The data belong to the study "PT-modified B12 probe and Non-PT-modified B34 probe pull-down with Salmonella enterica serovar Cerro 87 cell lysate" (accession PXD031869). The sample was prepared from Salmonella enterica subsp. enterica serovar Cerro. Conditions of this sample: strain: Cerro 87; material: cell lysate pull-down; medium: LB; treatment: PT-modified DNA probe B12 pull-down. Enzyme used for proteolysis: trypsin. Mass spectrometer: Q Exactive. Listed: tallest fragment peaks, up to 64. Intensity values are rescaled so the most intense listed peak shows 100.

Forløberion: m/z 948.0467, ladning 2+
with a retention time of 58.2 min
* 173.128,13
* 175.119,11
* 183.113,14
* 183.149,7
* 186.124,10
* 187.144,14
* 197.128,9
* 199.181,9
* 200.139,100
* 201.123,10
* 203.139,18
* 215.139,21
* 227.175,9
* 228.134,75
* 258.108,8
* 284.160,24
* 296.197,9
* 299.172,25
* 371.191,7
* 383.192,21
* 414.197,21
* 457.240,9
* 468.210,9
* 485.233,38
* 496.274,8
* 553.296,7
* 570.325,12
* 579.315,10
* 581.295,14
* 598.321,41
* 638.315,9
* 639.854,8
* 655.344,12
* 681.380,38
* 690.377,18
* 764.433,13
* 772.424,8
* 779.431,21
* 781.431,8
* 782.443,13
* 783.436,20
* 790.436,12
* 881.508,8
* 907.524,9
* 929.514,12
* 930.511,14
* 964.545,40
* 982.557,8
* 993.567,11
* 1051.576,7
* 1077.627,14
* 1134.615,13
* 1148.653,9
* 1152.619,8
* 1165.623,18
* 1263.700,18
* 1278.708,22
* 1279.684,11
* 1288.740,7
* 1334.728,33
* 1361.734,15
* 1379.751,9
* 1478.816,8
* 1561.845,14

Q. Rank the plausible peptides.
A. NIADALGKPLGDLTVTILA - 99%

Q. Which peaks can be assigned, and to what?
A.
- internal TV-CO, 173.128
- internal TV-H2O, 183.113
- internal GK, 186.124
- internal LT-CO, 187.144
- internal LT-H2O, 197.128
- internal IL-CO, 199.181
- a2, 200.139
- internal TV, 201.123
- y2, 203.139
- internal LT, 215.139
- internal IL, 227.175
- b2, 228.134
- internal ADA, 258.108
- b3, 299.172
- internal IADA, 371.191
- internal PLGD, 383.192
- b4, 414.197
- a5, 457.240
- b5-NH3, 468.210
- b5, 485.233
- internal PLGDL, 496.274
- a6, 570.325
- b6-NH3, 581.295
- b6, 598.321
- b7-NH3, 638.315
- b13++, 639.854
- b7, 655.344
- b14-H2O++, 681.380
- b14++, 690.377
- b16-H2O++, 781.431
- b8, 783.436
- b16++, 790.436
- b10, 993.567
- b12, 1165.623
- b13, 1278.708
- b14-H2O, 1361.734
- b14, 1379.751
- b15, 1478.816
- b16-H2O, 1561.845

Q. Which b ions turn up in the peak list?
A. b2, b3, b4, b5, b6, b7, b8, b10, b12, b13, b14, b15 and b16.

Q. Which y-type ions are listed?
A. y2.

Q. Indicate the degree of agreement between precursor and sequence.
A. The computed m/z is 948.0460; the error is therefore +0.7 ppm.

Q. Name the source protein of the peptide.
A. Fructose-1,6-bisphosphatase (glpX, A0A2T9Q575), residues 145 to 163; number of other genes with the same peptide: 2.